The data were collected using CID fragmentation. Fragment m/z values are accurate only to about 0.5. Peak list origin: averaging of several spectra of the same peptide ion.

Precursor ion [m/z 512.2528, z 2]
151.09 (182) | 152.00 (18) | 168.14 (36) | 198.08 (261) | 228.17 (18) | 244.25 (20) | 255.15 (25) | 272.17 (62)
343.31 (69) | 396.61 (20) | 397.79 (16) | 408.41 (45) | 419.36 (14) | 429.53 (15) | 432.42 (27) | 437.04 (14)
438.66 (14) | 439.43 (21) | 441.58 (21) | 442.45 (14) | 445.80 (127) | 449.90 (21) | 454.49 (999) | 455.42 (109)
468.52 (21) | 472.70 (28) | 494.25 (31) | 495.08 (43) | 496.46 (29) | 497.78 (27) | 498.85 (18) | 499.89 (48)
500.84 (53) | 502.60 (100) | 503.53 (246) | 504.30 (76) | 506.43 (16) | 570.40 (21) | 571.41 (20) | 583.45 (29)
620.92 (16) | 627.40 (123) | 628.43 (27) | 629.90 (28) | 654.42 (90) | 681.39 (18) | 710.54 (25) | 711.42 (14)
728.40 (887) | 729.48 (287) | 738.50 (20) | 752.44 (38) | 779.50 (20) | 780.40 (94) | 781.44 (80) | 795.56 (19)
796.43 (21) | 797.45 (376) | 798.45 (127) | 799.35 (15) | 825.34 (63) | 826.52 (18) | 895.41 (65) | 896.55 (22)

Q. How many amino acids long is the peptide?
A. 9 amino acid residues.

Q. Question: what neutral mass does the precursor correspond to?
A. 1022.491 Da, where the mass equals 2 times (m/z − 1.00728).

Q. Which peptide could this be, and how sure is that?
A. KS[Phospho]TGGK[Acetyl]APR
Reliability: very likely, 95%
Close rivals: none

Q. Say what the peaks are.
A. 198.08 [b2-H3PO4], 255.15 [y2-NH3], 272.17 [y2], 343.31 [y3], 494.25 [b5-NH3], 503.53 [precursor-H2O++], 570.40 [y5], 583.45 [b6-H3PO4], 627.40 [y6], 628.43 [y6 M+1], 654.42 [b7-H3PO4], 728.40 [y7], 729.48 [y7 M+1], 752.44 [b7], 797.45 [y8-H3PO4], 798.45 [y8-H3PO4 M+1], 895.41 [y8], 896.55 [y8 M+1]

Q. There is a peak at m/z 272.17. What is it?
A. m/z 272.17 = y2; the last 2 residues (PR), charge 1+.

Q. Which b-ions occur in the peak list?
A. b7.